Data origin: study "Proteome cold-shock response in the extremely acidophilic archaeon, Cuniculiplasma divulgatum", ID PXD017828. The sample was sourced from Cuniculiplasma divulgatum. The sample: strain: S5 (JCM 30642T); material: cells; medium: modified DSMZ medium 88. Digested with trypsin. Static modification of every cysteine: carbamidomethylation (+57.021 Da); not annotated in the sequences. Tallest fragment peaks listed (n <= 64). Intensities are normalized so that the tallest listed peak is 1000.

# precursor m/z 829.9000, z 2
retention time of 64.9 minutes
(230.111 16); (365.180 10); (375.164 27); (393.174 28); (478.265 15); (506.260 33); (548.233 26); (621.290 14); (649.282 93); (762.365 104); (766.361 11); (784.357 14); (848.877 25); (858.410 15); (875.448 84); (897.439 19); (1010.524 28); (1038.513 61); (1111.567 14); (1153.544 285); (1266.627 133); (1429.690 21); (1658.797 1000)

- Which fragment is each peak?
  1658.797,precursor
1153.544,y9
1266.627,y10
762.365,y6
649.282,y5
875.448,y7
1038.513,y8
506.260,b5
1010.524,b9
393.174,b4
375.164,b4-H2O
548.233,y4
1429.690,y11
897.439,b8
478.265,a5
621.290,b6
784.357,b7
1111.567,b10

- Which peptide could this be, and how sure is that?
  GATYIDYLITDEER - confident

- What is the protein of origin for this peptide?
  Sulfide:quinone oxidoreductase (CPM_1392, A0A1N5VJ58), residues 327 to 340.

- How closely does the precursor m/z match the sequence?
  The error is +1.2 ppm relative to the theoretical m/z of 829.8990.

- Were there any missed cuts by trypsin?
  No missed sites.